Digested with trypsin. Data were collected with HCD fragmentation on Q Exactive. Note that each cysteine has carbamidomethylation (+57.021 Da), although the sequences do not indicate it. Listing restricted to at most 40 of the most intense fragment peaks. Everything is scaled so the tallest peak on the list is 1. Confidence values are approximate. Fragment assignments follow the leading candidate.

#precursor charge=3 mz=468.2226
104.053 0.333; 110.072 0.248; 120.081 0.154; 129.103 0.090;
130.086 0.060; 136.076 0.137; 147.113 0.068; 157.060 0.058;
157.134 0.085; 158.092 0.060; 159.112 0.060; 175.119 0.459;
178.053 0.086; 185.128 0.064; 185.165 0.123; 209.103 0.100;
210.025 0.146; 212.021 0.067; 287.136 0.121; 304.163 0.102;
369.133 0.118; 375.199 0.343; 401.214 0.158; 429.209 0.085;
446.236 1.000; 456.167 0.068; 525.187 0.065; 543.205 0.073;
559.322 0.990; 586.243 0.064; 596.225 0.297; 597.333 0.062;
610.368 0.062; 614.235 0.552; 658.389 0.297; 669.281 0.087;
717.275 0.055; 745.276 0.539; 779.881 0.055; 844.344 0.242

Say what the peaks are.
[(175.119, "y(1)"), (304.163, "y(2)"), (375.199, "y(3)"), (446.236, "y(4)"), (559.322, "y(5)"), (658.389, "y(6)"), (209.103, "b(2)"), (369.133, "b(3)"), (456.167, "b(4)"), (614.235, "b(6)"), (745.276, "b(7)"), (844.344, "b(8)"), (158.092, "y(1)-NH3"), (287.136, "y(2)-NH3"), (429.209, "y(4)-NH3"), (525.187, "b(5)-H2O"), (596.225, "b(6)-H2O"), (586.243, "a(6)"), (157.134, "int LA-CO"), (185.128, "int LA"), (104.053, "Imm-M"), (110.072, "Imm-H")]

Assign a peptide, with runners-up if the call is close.
AHCSSAMVLAAER
How sure: near certain, 99%

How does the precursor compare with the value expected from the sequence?
Calculated m/z 468.2237 implies an error of -2.4 ppm.

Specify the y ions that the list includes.
y1, y2, y3, y4, y5 and y6.

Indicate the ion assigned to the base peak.
The ion y(4) accounts for m/z 446.236: the last 4 residues (AAER), charge 1+.

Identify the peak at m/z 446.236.
m/z 446.236, ion y(4), the last 4 residues (AAER), charge 1+.